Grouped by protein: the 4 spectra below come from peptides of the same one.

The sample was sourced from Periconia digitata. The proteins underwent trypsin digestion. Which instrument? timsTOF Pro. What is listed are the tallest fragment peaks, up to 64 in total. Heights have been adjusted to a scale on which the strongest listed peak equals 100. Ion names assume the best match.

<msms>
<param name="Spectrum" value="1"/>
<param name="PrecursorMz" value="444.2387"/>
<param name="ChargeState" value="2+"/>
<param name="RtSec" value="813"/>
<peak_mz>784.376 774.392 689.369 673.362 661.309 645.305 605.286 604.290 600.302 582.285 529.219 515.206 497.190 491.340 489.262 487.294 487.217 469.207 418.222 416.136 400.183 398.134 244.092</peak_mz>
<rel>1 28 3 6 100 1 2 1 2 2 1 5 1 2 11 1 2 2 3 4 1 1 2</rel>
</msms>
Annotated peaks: y4+ (418.22) | y5+ (489.26) | y6+ (604.29) | y7+ (661.31) | y8+ (774.39) | internal GDA (244.09)
Possible peptides:
1) LIGDAGDVK: 99%

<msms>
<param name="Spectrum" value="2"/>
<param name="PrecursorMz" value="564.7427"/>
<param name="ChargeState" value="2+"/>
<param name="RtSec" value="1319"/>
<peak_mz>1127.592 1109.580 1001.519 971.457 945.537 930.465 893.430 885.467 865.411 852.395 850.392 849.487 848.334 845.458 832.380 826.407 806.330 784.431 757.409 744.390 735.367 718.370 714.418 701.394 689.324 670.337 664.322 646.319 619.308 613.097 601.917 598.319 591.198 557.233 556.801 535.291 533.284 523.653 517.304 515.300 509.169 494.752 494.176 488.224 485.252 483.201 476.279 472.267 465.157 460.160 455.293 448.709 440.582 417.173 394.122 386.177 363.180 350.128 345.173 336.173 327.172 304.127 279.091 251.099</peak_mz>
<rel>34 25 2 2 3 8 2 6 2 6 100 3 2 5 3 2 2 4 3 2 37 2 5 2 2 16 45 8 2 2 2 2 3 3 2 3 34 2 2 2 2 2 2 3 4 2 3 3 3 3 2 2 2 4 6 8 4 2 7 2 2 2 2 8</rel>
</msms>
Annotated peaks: y3+ (363.18) | y4+ (476.28) | y5+ (533.28) | y6+ (664.32) | y7+ (735.37) | y8+ (850.39) | b2+ (279.09) | b3+ (394.12) | b4+ (465.16) | y3-H2O+ (345.17) | y6-H2O+ (646.32) | y8-H2O+ (832.38) | a2+ (251.10)
Possible peptides:
1) DYDAMGIDTK: 99%

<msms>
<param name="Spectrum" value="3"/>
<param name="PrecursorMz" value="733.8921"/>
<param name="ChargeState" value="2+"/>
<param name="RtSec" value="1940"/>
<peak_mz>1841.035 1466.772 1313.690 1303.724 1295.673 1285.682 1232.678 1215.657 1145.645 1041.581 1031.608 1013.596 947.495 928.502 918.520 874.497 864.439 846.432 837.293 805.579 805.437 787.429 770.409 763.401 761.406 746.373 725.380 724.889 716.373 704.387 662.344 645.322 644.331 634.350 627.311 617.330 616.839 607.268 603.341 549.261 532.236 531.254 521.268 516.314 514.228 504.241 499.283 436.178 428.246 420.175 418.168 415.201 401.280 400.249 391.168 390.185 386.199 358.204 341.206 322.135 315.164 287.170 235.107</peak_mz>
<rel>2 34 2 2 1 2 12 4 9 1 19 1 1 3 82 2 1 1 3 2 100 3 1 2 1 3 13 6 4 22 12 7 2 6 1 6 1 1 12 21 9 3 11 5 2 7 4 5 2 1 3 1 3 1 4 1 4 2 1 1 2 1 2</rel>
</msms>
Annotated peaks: y3+ (401.28) | y4+ (516.31) | y5+ (603.34) | y6+ (704.39) | y7+ (805.44) | y8+ (918.52) | y9+ (1031.61) | y10+ (1145.65) | y11+ (1232.68) | y11++ (616.84) | y12+ (1303.72) | b2+ (235.11) | b3+ (322.14) | b4+ (436.18) | b5+ (549.26) | b6+ (662.34) | b7+ (763.40) | b8+ (864.44) | y4-NH3+ (499.28) | y7-H2O+ (787.43) | y9-H2O+ (1013.60) | y11-NH3+ (1215.66) | y12-H2O+ (1285.68) | b4-H2O+ (418.17) | b5-H2O+ (531.25) | b5-NH3+ (532.24) | b6-H2O+ (644.33) | b6-NH3+ (645.32) | b7-NH3+ (746.37) | b8-H2O+ (846.43) | a5+ (521.27) | a6+ (634.35) | p-H2O++ (724.89) | p-NH3++ (725.38) | p+ (1466.77) | internal SNL (315.16) | internal ASNL (386.20) | internal SNLI (428.25)
Possible peptides:
1) YASNLITTSDLLR: 99%

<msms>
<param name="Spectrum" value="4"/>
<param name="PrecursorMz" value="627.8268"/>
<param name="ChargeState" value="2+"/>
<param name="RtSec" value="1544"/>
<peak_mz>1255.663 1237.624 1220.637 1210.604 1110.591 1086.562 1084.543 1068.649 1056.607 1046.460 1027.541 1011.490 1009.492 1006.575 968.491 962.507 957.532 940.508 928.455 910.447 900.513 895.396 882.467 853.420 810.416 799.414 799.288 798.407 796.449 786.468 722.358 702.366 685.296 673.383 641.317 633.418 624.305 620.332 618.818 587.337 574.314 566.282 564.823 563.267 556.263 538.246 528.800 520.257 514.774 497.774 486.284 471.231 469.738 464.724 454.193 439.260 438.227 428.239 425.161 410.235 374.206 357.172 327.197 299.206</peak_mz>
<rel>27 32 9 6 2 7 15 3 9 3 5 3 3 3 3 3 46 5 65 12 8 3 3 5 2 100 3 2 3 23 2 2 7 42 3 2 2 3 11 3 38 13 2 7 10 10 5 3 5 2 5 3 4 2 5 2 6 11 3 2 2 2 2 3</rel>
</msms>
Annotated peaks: y4+ (486.28) | y5+ (587.34) | y6+ (702.37) | y7+ (799.41) | y8+ (928.46) | y8++ (464.72) | y9+ (1027.54) | y10+ (1084.54) | b4+ (327.20) | b9+ (882.47) | b10+ (1011.49) | y8-H2O+ (910.45) | b5-H2O+ (438.23) | a4+ (299.21) | p-H2O++ (618.82)
Possible peptides:
1) GLGVEPDTLEPK: 99%

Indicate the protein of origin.
RuvB-like helicase (PDIGIT_LOCUS6765, A0A9W4UEV0).

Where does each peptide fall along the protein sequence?
GLGVEPDTLEPK (28-39), DYDAMGIDTK (212-221), YASNLITTSDLLR (399-411), LIGDAGDVK (448-456).

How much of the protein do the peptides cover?
44/469 residues (9%).